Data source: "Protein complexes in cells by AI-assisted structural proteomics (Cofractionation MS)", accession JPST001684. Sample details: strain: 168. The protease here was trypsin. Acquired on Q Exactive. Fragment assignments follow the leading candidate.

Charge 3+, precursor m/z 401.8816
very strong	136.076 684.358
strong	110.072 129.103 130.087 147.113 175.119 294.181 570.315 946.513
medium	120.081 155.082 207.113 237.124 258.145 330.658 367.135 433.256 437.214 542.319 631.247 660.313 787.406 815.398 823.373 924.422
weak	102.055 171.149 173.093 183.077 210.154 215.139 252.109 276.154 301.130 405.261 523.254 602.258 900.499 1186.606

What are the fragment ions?
  147.113 y_1
  276.154 y_2
  433.256 b_3
  570.315 b_4
  684.358 b_5
  815.398 b_6
  129.103 y_1-H2O
  130.087 y_1-NH3
  258.145 y_2-H2O
  405.261 a_3
  542.319 a_4
  787.406 a_6
  252.109 int HN
  102.055 imm(E)
  110.072 imm(H)
  136.076 imm(Y)

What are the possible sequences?
RYLHNMIEK 99%

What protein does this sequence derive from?
Uncharacterized oxidoreductase YvaG (yvaG, O32229), residues 123 to 131.

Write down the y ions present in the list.
y1 and y2.